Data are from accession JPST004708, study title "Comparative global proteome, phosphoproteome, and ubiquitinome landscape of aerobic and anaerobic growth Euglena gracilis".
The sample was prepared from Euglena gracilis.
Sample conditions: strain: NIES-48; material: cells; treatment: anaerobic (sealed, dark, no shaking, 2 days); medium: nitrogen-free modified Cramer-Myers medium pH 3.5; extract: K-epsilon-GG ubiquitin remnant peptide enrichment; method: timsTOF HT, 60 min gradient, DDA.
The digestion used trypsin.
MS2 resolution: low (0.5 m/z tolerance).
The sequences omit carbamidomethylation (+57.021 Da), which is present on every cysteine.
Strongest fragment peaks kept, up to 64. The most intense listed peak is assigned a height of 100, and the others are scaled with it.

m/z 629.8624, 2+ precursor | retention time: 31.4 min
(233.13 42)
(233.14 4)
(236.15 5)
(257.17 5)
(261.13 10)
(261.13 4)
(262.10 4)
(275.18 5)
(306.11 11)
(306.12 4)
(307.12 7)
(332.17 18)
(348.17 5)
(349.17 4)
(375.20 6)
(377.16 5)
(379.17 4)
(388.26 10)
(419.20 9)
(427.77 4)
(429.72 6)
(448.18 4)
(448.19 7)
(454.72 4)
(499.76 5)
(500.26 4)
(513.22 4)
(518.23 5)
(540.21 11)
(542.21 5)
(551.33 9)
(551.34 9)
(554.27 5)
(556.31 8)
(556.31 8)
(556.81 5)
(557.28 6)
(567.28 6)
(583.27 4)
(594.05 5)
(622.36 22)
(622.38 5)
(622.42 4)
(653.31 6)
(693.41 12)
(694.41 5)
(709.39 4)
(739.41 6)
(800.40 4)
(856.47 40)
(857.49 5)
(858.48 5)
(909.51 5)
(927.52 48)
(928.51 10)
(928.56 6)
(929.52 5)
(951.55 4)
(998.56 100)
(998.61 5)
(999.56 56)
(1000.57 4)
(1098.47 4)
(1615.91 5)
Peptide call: FIAAYAAYLKK
Posterior probability: 99%
Elemental formula: C63H95N13O14
Calculated mass: 1257.7121 Da
Precursor error: -1.5 ppm
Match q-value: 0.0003
Protein: 40S small subunit ribosomal protein eS19 (A0A7L5NZT1)
Measured neutral mass: 1257.710 Da
Assigned peaks:
998.56,y9
927.52,y8
233.13,a2
856.47,y7
622.36,y5
332.17,b3
693.41,y6
928.51,y8 13C
388.26,y3
261.13,b2
551.33,y4
556.31,y10++
375.20,a4
499.76,y9++
694.41,y6 13C
275.18,y2
909.51,y8-H2O
857.49,y7 13C
257.17,y2-H2O